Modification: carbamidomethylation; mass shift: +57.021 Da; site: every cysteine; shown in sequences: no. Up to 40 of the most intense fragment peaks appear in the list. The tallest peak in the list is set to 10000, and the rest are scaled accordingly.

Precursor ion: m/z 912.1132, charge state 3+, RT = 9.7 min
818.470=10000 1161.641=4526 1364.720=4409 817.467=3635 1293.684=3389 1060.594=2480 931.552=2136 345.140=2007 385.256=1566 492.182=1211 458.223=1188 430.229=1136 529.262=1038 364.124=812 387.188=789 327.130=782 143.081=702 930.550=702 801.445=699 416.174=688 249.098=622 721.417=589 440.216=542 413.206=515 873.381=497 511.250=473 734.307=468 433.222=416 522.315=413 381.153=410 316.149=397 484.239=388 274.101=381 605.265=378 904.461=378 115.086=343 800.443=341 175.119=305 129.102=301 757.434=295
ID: (-17.03)-QHDQLEAQKLEYHQVIQQMEQK
Chance of being right: 90%
Lower-ranked matches: none
Modified residues: cyclisation to pyroglutamate on the N-terminus
Monoisotopic mass: 2733.3181 Da
Precursor error: -0.1 ppm
Intensity explained: 9%
Stretches of unproven order: Q1-H2, A7-V15, I16-K22
Labelled peaks: 129.102 = y1-H2O, 249.098 = b2, 364.124 = b3, 387.188 = y3-NH3, 492.182 = b4, 605.265 = b5, 734.307 = b6, 904.461 = y7

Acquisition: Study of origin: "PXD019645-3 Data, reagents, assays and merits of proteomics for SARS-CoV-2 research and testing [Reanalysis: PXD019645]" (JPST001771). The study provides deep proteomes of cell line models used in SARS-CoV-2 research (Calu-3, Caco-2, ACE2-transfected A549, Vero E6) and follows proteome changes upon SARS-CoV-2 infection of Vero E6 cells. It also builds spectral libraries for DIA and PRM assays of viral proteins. The sample: material: cells. Cleaved with trypsin. Run on Orbitrap Fusion Lumos.